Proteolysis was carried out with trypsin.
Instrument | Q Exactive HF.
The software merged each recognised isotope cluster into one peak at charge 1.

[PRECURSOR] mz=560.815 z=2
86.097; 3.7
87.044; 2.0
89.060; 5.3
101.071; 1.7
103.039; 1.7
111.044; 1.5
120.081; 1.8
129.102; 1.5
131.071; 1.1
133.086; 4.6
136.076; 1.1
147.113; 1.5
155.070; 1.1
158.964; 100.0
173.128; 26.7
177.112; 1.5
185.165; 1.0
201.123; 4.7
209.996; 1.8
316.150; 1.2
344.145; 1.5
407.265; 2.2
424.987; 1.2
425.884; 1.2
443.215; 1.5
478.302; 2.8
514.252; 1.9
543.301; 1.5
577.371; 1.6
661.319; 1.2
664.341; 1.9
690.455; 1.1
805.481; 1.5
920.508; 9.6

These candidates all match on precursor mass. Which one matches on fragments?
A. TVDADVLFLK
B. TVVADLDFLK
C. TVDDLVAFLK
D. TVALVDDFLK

Answer: C (TVDDLVAFLK).

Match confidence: confident
Assigned peaks: 147.11 [y1], 407.27 [y3], 478.30 [y4], 577.37 [y5], 690.46 [y6], 805.48 [y7], 920.51 [y8], 201.12 [b2], 316.15 [b3], 129.10 [y1-H2O], 173.13 [a2], 344.15 [int. DDL], 443.22 [int. VDDL], 86.10 [imm L/I], 120.08 [imm F]